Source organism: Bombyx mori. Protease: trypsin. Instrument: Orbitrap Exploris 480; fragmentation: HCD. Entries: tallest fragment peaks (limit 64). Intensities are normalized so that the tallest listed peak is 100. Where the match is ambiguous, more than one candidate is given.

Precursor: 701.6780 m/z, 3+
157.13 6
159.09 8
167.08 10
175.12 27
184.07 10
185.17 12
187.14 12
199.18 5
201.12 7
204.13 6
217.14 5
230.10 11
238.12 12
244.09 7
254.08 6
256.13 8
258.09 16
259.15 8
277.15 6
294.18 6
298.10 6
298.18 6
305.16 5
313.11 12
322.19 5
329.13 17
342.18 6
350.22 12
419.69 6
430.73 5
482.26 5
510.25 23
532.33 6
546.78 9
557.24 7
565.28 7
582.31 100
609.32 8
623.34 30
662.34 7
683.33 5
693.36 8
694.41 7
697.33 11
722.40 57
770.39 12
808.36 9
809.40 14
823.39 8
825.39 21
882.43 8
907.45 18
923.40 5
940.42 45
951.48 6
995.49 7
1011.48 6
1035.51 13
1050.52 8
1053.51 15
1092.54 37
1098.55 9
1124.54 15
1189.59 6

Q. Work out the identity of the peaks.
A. y1+ +R at 175.12, y2+ +F at 322.19, y4+ +PY at 582.31, y5+ +D at 697.33, y6+ +Q at 825.39, y7+ +D at 940.42, y8+ +I at 1053.51, y9+ +A at 1124.54, b3+ +IVH at 350.22, b4+ +C(+57.02) at 510.25, b5+ +L at 623.34, b6+ +V at 722.40, b9+ +PC(+57.02)A at 1050.52, y2-NH3+ at 305.16, y4-NH3+ at 565.28, y6-NH3+ at 808.36, a2+ at 185.17, a4+ at 482.26, a6+ at 694.41, internal DQ at 244.09, internal PC(+57.02) at 258.09, internal HC(+57.02) at 298.10, internal PC(+57.02)A at 329.13, internal PC(+57.02)AID at 557.24

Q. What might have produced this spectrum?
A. IVHC(+57.02)LVPC(+57.02)AIDQDPYFR
Reliability: 0.99
Other candidates: none close

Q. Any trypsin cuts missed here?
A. It has none.

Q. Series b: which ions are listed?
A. b3, b4, b5, b6 and b9.